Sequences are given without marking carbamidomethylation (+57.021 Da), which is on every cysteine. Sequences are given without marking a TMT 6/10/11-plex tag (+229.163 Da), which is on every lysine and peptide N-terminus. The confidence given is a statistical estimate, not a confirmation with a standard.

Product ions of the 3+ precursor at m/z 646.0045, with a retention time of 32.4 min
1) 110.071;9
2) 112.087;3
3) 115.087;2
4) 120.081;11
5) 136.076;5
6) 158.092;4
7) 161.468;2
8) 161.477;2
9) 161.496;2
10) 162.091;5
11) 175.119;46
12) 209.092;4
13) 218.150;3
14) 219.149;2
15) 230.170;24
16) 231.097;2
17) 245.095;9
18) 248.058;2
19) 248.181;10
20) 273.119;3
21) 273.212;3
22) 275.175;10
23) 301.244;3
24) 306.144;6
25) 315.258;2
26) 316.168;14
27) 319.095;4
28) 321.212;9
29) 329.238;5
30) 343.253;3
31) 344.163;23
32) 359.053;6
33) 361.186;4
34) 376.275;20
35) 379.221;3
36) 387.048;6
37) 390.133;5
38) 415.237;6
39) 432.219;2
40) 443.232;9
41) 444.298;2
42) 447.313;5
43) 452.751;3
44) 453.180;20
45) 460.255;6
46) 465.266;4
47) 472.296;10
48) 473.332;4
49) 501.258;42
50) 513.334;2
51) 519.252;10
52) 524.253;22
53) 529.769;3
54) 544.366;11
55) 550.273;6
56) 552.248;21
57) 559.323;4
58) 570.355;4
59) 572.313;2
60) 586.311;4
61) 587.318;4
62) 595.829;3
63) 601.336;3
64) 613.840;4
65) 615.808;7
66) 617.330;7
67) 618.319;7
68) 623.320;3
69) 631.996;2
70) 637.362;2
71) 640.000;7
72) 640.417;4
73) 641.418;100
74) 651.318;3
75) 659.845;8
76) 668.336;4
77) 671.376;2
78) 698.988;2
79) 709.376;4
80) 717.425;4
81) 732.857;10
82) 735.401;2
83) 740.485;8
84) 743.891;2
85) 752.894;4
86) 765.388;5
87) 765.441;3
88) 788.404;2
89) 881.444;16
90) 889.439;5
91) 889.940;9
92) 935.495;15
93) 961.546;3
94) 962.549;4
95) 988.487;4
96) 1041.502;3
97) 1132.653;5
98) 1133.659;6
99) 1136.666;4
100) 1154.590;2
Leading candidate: LEEREDGLFVSAADR
Match probability: 0.99
Chemical formula: C80[13C]4H135N22[15N]O29 | Theoretical neutral mass: 1934.9901 Da | Error: +0.8 ppm | Backbone bonds with an ion: 12 of 14 | Protein: UDP-N-acetylglucosamine 1-carboxyvinyltransferase (murA, A0ABX6NIE7) | Location: 276-290 | Neutral mass: 1934.992 Da | Residues the ladder does not order: E5-D6, A13-D14
Fragment annotation: 112.087: immonium R-NH3, 120.081: immonium F, 158.092: y1-NH3+, 175.119: y1+, 230.170: cleaved tag, 273.119: y2-NH3+, 315.258: a1+, 343.253: b1+, 361.186: y3+, 379.221: b4++, 432.219: y4+, 444.298: a2+, 472.296: b2+, 501.258: b6++, 519.252: y5+, 529.769: b7++, 586.311: b8++, 601.336: b3+, 618.319: y6+, 640.000: prec-H2O+++, 659.845: b9++, 668.336: y12++, 709.376: b10++, 732.857: y13++, 743.891: b11-H2O++, 752.894: b11++, 765.388: y7+, 881.444: b14++, 935.495: y9+, 1041.502: b7-NH3+, 1154.590: b8-NH3+

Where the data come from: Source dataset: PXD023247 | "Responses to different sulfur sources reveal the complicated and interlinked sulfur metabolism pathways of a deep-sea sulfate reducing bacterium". Sample: Oceanidesulfovibrio marinus. The sample: run type: fraction series; strain: CS1; material: cells. The enzyme used for digestion was trypsin. Spectra from Q Exactive Plus, fragmentation method HCD.